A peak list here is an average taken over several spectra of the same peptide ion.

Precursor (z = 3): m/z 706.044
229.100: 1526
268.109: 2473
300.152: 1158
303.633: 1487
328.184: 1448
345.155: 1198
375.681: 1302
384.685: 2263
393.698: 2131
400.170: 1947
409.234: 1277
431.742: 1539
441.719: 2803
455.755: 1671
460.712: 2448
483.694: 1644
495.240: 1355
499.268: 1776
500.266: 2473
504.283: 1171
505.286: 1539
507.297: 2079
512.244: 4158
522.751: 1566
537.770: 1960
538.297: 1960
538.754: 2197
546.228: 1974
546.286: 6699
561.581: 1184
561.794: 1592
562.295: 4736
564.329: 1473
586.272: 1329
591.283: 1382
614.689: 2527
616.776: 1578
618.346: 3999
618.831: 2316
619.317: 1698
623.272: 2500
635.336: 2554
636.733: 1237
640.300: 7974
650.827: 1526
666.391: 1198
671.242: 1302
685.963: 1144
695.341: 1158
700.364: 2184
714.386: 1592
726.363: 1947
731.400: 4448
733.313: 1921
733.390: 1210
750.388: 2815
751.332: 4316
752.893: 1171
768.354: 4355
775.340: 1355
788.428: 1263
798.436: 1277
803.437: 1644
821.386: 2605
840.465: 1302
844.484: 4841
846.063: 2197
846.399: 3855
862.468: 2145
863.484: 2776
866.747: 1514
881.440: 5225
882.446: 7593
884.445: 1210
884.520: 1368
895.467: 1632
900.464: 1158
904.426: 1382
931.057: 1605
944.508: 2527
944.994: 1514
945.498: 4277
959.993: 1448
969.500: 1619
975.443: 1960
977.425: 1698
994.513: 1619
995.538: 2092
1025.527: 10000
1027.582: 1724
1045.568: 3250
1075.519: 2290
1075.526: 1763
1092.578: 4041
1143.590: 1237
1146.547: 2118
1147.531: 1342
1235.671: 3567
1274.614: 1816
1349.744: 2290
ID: DLVLGHGGLYPLLQQLNEH
Estimated probability: 0.99
Competing matches: none in contention
Chemical formula: C96H150N26O28 | Intensity explained: 39% | Backbone bonds with an ion: 10 of 18 | Order taken from the database: D1-L2, L4-H6, G7-L9, L16-H19
Ion assignments: [(512.24, "y4"), (640.30, "y5"), (768.35, "y6"), (384.69, "y6^2"), (881.44, "y7"), (994.51, "y8"), (546.29, "y9^2"), (944.51, "y17^2"), (328.18, "b3"), (635.34, "b6"), (862.47, "b9"), (431.74, "b9^2"), (1025.53, "b10"), (561.79, "b11^2"), (1235.67, "b12"), (618.35, "b12^2"), (623.27, "y5-17"), (751.33, "y6-17"), (375.68, "y6-18^2"), (537.77, "y9-17^2"), (618.83, "y10-18^2"), (619.32, "y10-17^2"), (1349.74, "y11-18"), (731.40, "b8-18"), (844.48, "b9-18"), (700.36, "precursor-17^3"), (944.99, "y17^2 13C")]

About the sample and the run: The sample comes from Zea mays. The technique used to fragment the peptides was CID.